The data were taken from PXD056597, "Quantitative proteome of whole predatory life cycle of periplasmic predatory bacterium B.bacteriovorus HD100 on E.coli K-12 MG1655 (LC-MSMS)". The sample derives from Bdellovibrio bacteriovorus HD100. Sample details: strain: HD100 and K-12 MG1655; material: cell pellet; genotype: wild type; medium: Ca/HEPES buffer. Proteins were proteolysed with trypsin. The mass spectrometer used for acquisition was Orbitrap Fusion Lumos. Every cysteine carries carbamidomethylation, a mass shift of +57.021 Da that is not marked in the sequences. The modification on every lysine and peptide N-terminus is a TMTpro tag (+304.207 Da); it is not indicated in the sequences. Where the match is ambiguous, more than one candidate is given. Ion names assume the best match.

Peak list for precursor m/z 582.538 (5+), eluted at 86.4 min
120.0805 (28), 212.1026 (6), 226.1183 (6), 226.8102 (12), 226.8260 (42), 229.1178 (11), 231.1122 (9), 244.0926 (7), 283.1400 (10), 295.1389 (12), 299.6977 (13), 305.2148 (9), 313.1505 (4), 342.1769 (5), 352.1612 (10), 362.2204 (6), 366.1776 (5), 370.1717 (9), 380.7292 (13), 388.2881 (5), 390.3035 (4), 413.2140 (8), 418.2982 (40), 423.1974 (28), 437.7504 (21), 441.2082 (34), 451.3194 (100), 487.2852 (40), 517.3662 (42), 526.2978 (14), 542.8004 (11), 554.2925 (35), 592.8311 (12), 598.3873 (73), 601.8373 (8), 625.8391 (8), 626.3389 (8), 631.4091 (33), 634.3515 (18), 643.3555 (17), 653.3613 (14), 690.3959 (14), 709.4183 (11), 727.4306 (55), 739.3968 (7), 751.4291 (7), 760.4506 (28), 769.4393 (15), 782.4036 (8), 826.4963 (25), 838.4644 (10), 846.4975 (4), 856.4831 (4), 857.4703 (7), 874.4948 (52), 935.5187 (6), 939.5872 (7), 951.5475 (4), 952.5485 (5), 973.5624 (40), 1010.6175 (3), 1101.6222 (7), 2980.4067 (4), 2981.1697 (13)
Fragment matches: 451.3194 [y1] | 598.3873 [y2] | 299.6977 [y2++] | 727.4306 [y3] | 826.4963 [y4] | 939.5872 [y5] | 1010.6175 [y6] | 690.3959 [y11++] | 418.2982 [b1] | 517.3662 [b2] | 631.4091 [b3] | 760.4506 [b4] | 874.4948 [b5] | 973.5624 [b6] | 1101.6222 [b7] | 709.4183 [y3-H2O] | 856.4831 [b5-H2O] | 857.4703 [b5-NH3] | 390.3035 [a1] | 846.4975 [a5] | 226.1183 [int PAG] | 229.1178 [int VE] | 244.0926 [int NE] | 283.1400 [int PAGG] | 342.1769 [int NVQ] | 370.1717 [int PAGGS] | 441.2082 [int PAGGSA] | 120.0805 [imm F] | 305.2148 [intact tag]
Proposed peptide: LVNENVQTTLIPAGGSAIVEFK [99%]
Modified residues: only the fixed ones
Formula: C119[13C]14H220N28[15N]4O39
Calculated monoisotopic mass: 2907.6567 Da
Explained intensity: 60%
Cleavages seen: 14 of 21
Source protein: Copper-containing nitrite reductase (Bd2608, Q6MK08)
Position in protein: 271-292
Taxon: Bdellovibrio bacteriovorus
Neutral mass: 2907.654 Da
Order not fixed by the main ion series: T8-I11, P12-S16